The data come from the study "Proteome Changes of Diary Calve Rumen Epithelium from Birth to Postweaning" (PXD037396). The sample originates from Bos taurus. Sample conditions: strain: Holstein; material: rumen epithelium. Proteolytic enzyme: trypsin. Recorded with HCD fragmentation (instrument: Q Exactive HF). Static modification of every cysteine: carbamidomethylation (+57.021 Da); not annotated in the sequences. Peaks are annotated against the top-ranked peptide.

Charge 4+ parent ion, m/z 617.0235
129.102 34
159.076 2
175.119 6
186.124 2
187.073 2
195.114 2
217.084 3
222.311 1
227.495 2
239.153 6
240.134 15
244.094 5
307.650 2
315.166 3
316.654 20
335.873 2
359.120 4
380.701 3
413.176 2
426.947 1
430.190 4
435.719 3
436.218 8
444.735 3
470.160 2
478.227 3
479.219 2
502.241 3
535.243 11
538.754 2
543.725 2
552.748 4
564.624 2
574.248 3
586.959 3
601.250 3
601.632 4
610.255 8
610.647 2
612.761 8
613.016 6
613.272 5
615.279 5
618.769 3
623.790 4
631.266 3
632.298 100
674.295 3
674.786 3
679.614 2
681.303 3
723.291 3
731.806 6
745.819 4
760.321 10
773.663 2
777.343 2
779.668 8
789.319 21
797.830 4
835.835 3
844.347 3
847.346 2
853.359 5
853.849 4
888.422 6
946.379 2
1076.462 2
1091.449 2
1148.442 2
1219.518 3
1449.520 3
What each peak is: 159.076 = int GE-CO | 175.119 = y1 | 186.124 = b2 | 187.073 = int GE | 217.084 = int SE | 244.094 = int DQ | 307.650 = y6-H2O++ | 315.166 = b3 | 316.654 = y6++ | 359.120 = int DQD | 380.701 = y7++ | 430.190 = b4 | 435.719 = y8-H2O++ | 436.218 = y8-NH3++ | 444.735 = y8++ | 478.227 = y4 | 479.219 = b10-H2O++ | 502.241 = y9++ | 535.243 = y5 | 552.748 = b11++ | 574.248 = b6 | 601.250 = b12-H2O++ | 610.255 = b12++ | 612.761 = precursor-NH3++++ | 613.016 = precursor-NH3++++ isotope | 613.272 = precursor-NH3++++ 2nd isotope | 615.279 = y6-NH3 | 623.790 = y11++ | 631.266 = b7 | 632.298 = y6 | 674.295 = b13++ | 681.303 = y12++ | 723.291 = b14-NH3++ | 731.806 = b14++ | 745.819 = y13++ | 760.321 = b8 | 779.668 = y22+++ | 789.319 = b15++ | 844.347 = b16-H2O++ | 853.359 = b16++ | 888.422 = b9 | 1219.518 = b12
Possible sequences:
  KGEDGSGEKSEDQDDQKPGSSER	99%
Modified residues: none; Formula: C95H153N31O46; Calculated monoisotopic mass: 2464.0586 Da; Mass error: +2.6 ppm; Share of listed intensity explained: 73%; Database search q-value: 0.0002; Observed mass: 2464.065 Da